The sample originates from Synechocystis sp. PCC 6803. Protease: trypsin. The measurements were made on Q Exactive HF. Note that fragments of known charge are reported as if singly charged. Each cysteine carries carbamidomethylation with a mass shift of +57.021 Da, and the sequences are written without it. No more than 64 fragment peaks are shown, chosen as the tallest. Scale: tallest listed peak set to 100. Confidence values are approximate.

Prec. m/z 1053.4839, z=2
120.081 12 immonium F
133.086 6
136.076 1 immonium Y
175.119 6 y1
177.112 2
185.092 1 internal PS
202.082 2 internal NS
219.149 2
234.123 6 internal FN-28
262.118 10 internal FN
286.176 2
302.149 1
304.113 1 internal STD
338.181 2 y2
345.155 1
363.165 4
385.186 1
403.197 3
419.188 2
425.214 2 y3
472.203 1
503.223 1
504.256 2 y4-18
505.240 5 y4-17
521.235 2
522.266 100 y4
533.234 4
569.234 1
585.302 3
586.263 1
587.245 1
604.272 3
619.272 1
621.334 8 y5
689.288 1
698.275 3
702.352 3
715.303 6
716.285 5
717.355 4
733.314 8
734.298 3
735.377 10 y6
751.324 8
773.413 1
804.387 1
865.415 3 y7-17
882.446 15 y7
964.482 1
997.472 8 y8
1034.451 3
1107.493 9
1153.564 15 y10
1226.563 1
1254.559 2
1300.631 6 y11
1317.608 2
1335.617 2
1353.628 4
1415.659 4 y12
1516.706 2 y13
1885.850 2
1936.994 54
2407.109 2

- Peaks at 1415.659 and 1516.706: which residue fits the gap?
  The interval measures 101.047 and matches threonine (T), residue mass 101.048.

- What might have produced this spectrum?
  TSINSSTDFVGDFNVPSYR (probable, 90%)